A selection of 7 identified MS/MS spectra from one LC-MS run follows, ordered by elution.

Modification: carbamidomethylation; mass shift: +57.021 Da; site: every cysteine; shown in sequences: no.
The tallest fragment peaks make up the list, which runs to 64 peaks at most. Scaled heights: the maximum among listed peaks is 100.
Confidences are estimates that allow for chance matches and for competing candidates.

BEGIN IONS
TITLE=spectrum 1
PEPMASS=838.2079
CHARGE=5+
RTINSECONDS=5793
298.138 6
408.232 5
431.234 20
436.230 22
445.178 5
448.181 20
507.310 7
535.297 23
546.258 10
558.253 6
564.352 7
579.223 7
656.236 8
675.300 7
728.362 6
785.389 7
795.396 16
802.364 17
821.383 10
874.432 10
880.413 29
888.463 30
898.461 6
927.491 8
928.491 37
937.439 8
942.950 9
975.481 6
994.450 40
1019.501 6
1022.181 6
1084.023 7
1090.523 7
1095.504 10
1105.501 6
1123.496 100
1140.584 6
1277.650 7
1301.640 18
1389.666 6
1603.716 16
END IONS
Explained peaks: internal PEA 298.138, a4 408.232, y4 431.234, b4 436.230, b5 535.297, y5 546.258, internal PEAM(ox)L 558.253, y6 675.300, y7-H2O 785.389, y15^2 802.364, y8 874.432, b8 880.413, b9 937.439, y18^2 942.950, y9 975.481, b10 994.450, y29^3 1022.181, y21^2 1084.023, y10 1090.523, a11 1095.504, b11-H2O 1105.501, b11 1123.496, y22^2 1140.584, y15 1603.716
Matches:
1. AQVHVSEEGGEPEAM(ox)LQVLGPKPALPEGTEDTAKEDAANR (90%)

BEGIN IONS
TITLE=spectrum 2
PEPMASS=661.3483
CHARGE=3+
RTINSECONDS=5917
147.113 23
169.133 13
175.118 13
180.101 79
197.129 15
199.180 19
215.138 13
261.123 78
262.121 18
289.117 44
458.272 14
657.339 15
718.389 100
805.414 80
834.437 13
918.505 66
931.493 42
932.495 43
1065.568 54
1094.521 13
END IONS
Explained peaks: y1 175.118, b2-CH4SO 197.129, b2 261.123, y4 458.272, y6 718.389, y7 805.414, y8 918.505, y9 1065.568
Matches:
1. IM(ox)KVEYHFLSPYVSPR (90%)

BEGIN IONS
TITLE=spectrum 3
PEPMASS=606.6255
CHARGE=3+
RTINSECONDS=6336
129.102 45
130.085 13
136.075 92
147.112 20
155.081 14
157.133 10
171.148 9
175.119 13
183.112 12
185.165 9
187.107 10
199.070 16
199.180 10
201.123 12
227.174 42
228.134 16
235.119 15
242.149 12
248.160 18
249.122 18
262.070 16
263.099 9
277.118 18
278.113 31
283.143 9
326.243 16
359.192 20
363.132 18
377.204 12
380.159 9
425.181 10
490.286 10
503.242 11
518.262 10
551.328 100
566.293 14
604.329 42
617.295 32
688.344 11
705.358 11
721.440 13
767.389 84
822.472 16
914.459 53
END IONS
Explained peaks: y1-H2O 129.102, y1-NH3 130.085, Y immonium 136.075, y1 147.112, a2 157.133, internal NI 228.134, internal VAA 242.149, y2 248.160, internal EF-CO 249.122, internal EF 277.118, internal YN 278.113, y3-H2O 359.192, y3 377.204, internal FYN 425.181, y4 490.286, y5 604.329, b6 617.295, y6 767.389, y7 914.459
Matches:
1. IAM(ox)DVAASEFYNIETK (99%)

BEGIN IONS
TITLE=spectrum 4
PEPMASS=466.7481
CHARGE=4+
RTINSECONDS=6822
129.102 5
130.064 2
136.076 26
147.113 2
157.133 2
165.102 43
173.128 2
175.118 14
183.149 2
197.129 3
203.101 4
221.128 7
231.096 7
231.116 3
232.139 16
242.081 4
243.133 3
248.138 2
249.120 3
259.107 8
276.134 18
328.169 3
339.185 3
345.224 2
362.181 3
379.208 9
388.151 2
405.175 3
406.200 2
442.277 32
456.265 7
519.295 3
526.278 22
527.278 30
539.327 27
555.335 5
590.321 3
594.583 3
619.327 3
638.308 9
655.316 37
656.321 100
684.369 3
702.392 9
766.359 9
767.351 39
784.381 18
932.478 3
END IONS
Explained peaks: Y immonium 136.076, y1 175.118, y2 232.139, internal PMV 328.169, b3-H2O 339.185, y3 345.224, y4 442.277, b4 456.265, y5 539.327, b5 555.335, y11^2 655.316, b6 684.369, y6 702.392, b8 932.478
Matches:
1. KPMVVETFTEYPPLGR (99%)

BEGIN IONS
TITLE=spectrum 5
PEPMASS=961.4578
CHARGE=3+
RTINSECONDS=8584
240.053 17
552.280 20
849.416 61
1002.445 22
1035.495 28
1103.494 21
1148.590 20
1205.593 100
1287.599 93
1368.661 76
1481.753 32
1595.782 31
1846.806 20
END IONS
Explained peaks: y4 552.280, b8 849.416, y8 1002.445, b9 1035.495, y9 1103.494, b10 1148.590, b11 1205.593, y11 1287.599, b12 1368.661, b13 1481.753, b14 1595.782
Matches:
1. (pyro)-QRPGQGLEWIGYINPSTGYTEYNQK (90%)

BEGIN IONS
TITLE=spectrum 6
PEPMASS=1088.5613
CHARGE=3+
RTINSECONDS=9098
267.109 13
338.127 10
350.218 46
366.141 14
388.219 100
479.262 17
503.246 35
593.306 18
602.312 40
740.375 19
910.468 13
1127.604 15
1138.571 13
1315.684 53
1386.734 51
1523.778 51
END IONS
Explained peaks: internal HE 267.109, b3 350.218, y4 388.219, b4 479.262, y5 503.246, b5 593.306, y6 602.312, b6 740.375, b8 910.468, y11 1127.604, b10 1138.571, y13 1315.684, y14 1386.734, y15 1523.778
Matches:
1. VIHENFGIVEGLMTTVHASTANQLVVDGPSK (90%)

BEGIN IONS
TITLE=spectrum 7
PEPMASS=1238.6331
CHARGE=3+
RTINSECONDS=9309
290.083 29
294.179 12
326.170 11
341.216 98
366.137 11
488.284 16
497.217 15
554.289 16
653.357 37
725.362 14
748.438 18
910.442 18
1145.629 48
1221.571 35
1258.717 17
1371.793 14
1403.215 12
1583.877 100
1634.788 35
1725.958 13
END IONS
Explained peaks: internal PDL 326.170, y3 341.216, y4 488.284, internal PPCAA 497.217, internal PITQN 554.289, b6 653.357, internal PPLKEC 725.362, y6 748.438, b8 910.442, y11 1145.629, y12 1258.717, y13 1371.793, y15 1583.877, b14 1634.788, y17 1725.958
Matches:
1. VPITQNPCPPLKECPPCAAPDLLGGPSVFIFPPK (90%)

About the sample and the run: The proteins had been digested by trypsin. MS used: Q Exactive Plus.